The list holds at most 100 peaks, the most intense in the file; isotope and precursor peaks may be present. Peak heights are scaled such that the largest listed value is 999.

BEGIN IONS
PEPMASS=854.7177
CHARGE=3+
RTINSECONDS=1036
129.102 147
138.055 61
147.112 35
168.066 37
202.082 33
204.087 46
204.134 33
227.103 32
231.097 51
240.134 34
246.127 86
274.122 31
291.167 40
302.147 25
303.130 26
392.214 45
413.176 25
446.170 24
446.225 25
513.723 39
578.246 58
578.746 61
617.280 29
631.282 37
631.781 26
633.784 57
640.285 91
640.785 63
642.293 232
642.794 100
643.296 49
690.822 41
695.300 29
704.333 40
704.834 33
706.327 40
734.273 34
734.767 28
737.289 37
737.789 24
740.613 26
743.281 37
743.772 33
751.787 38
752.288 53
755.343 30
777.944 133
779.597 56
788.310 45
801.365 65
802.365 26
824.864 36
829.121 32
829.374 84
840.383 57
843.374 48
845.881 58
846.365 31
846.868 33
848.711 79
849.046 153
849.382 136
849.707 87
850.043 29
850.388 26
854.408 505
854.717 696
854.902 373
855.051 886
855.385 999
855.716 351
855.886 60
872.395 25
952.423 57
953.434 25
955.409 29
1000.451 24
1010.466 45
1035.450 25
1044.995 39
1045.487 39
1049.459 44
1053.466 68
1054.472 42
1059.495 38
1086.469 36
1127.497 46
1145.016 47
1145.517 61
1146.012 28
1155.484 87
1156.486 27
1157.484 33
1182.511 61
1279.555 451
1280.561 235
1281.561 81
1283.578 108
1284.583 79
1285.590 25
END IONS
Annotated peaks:
147.112 → y1+
204.134 → y2+
291.167 → y3+
392.214 → y4+
952.423 → y9+
1053.466 → y10+
1182.511 → y11+
1279.555 → y12+
640.285 → y12++
704.333 → y13++
1145.016 → y21++
274.122 → b2+
446.170 → b4+
955.409 → b8+
513.723 → b9++
1155.484 → b10+
578.246 → b10++
1283.578 → b11+
642.293 → b11++
690.822 → b12++
755.343 → b13++
129.102 → y1-H2O+
1035.450 → y10-H2O+
631.282 → y12-H2O++
633.784 → b11-NH3++
840.383 → b15-H2O++
1127.497 → b20-H2O++
246.127 → a2+
848.711 → prec-H2O+++
849.046 → prec-NH3+++
854.717 → prec+++
227.103 → PE internal
231.097 → ET internal
578.746 → b10++ isotope
631.781 → y12-H2O++ isotope
640.785 → y12++ isotope
642.794 → b11++ isotope
643.296 → b11++ 2nd isotope
704.834 → y13++ isotope
849.382 → prec-NH3+++ isotope
855.051 → prec+++ isotope
855.385 → prec+++ 2nd isotope
855.716 → prec+++ 3rd isotope
953.434 → y9+ isotope
1054.472 → y10+ isotope
1145.517 → y21++ isotope
1146.012 → y21++ 2nd isotope
1156.486 → b10+ isotope
1157.484 → b10+ 2nd isotope
1280.561 → y12+ isotope
1281.561 → y12+ 2nd isotope
1284.583 → b11+ isotope
1285.590 → b11+ 2nd isotope
Match: C[Carbamidomethyl]LGDSRHEAEKPETSENTETSGK
Conf.: 99%
Formula: C101H164N32O44S | Calculated mass: 2561.1300 Da | Explained intensity: 70% | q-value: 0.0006 | Termini: one end was not made by the enzyme

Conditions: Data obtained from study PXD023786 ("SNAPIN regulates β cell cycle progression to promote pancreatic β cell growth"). The sample originates from Mus musculus. Sample conditions: strain: Min6; material: pancreatic beta cell line cells; treatment: anti-Flag pull-down; extract: Flag immunoprecipitation eluate. Protein cleavage by trypsin. Acquisition details: instrument Orbitrap Fusion Lumos, fragmentation HCD.